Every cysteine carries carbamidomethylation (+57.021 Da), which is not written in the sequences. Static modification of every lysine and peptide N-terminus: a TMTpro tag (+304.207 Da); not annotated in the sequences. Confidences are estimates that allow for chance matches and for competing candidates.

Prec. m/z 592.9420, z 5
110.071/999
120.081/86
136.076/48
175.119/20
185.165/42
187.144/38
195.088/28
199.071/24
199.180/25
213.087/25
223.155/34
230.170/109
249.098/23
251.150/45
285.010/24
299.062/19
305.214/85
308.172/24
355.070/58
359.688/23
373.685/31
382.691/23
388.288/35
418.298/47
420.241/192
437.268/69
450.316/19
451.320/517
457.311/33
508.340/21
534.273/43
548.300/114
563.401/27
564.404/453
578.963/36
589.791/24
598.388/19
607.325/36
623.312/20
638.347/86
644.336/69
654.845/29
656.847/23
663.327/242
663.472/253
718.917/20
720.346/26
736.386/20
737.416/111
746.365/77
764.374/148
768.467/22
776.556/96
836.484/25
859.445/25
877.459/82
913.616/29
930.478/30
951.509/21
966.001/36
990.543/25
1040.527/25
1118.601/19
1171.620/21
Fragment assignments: 451.320: y(1) +K, 564.404: y(2) +I, 663.472: y(3) +V, 776.556: y(4) +L, 913.616: y(5) +H, 457.311: y(5)^2, 768.467: y(11)^2, 420.241: b(1) +D, 548.300: b(2) +Q, 663.327: b(3) +D, 764.374: b(4) +T, 877.459: b(5) +L, 990.543: b(6) +I, 1118.601: b(7) +Q, 656.847: b(9)^2 +HG, 578.963: b(13)^3, 746.365: b(4)-18, 859.445: b(5)-18, 966.001: b(15)-18^2, 195.088: internal-HG, 223.155: internal-IH-28, 251.150: internal-IH, 308.172: internal-HGI, 110.071: Imm-H, 305.214: tag ion
Best candidate: DQDTLIQHGIHDGLTVHLVIK
Est. probability: 0.99
Elemental formula: C120[13C]14H220N32[15N]4O38; Calculated monoisotopic mass: 2959.6740 Da; Bonds covered: 15 of 20; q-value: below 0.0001; Residues whose order the peaks leave open: H8-G9, H11-G13, L14-V16

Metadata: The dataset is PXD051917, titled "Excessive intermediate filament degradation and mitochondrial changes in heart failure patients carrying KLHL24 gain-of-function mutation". This sample is of Homo sapiens origin. Enzyme used for proteolysis: trypsin. How were the spectra acquired? On Orbitrap Exploris 480, using HCD.